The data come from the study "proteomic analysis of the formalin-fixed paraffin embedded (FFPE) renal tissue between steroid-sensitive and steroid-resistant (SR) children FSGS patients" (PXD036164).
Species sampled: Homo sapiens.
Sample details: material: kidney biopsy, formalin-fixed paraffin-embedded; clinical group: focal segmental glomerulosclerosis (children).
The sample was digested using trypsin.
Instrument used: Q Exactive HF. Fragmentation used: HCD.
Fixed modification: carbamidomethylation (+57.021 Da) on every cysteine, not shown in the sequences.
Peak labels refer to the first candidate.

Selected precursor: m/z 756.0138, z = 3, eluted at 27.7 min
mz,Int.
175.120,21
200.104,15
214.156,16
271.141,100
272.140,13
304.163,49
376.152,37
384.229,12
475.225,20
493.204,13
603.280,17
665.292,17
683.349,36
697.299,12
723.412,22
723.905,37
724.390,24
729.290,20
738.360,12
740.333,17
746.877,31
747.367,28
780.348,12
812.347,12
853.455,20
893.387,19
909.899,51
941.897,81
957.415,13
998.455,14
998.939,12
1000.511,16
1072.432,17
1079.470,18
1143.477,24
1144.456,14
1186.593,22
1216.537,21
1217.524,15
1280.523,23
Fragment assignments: 175.12 [y1], 304.16 [y2], 729.29 [y5], 957.42 [y7], 1072.43 [y8], 1143.48 [y9], 1280.52 [y10], 893.39 [y14++], 941.90 [y15++], 998.46 [y16++], 271.14 [b3], 384.23 [b4], 665.29 [y5-CH4SO], 1079.47 [y9-CH4SO], 1216.54 [y10-CH4SO], 909.90 [y15-CH4SO++], 200.10 [AQ internal], 376.15 [PYD internal], 475.23 [PYDV internal], 603.28 [PYDVQ internal]
Ranked matches:
1. AAQLPYDVQHADIDYM[+15.9949]DER, probability 0.99
Modifications: oxidation on M16 | Elemental formula: C97H144N26O35S | Mass error: +8.3 ppm | Share of listed intensity explained: 60% | Bond coverage: 10 of 18 | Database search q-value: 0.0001 | Taxon: Homo sapiens | Measured neutral mass: 2265.020 Da